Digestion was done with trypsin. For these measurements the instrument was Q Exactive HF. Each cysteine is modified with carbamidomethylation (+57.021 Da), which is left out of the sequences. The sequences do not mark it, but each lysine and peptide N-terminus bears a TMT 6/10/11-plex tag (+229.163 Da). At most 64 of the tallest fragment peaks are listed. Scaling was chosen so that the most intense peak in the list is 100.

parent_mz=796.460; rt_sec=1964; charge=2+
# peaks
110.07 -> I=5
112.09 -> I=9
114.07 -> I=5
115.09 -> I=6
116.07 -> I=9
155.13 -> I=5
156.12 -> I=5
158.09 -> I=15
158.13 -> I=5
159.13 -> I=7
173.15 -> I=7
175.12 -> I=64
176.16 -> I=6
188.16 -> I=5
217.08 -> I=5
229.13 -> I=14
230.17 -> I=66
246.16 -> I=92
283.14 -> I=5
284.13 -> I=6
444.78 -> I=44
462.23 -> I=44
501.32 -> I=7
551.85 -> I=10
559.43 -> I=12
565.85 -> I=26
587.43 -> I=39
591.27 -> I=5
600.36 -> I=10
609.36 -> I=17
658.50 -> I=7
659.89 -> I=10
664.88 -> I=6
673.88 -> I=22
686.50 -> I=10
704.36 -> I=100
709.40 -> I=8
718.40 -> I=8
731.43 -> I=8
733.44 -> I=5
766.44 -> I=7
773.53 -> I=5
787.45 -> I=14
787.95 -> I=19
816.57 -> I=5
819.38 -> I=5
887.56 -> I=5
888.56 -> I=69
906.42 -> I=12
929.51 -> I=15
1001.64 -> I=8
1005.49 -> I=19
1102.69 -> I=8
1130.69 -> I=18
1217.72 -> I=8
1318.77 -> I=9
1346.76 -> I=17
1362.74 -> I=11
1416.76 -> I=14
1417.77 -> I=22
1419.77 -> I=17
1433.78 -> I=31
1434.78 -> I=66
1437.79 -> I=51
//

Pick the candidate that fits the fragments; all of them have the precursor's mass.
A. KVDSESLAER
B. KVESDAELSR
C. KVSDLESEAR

Result: C, KVSDLESEAR.

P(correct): 99%
Assigned peaks: 112.09 (imm. R-NH3); 158.09 (y1-NH3); 175.12 (y1); 217.08 (internal-ES); 229.13 (y2-NH3); 230.17 (cleaved tag); 246.16 (y2); 462.23 (y4); 501.32 (b5(2+)); 559.43 (a1); 565.85 (b6(2+)); 587.43 (b1); 591.27 (y5); 600.36 (b7-H2O(2+)); 609.36 (b7(2+)); 658.50 (a2); 664.88 (b8-H2O(2+)); 673.88 (b8(2+)); 686.50 (b2); 704.36 (y6); 709.40 (b9(2+)); 773.53 (b3); 787.45 (precursor-H2O(2+)); 787.95 (precursor-NH3(2+)); 819.38 (y7); 888.56 (b4); 906.42 (y8); 1001.64 (b5); 1005.49 (y9); 1102.69 (a6); 1130.69 (b6); 1217.72 (b7); 1318.77 (a8); 1346.76 (b8)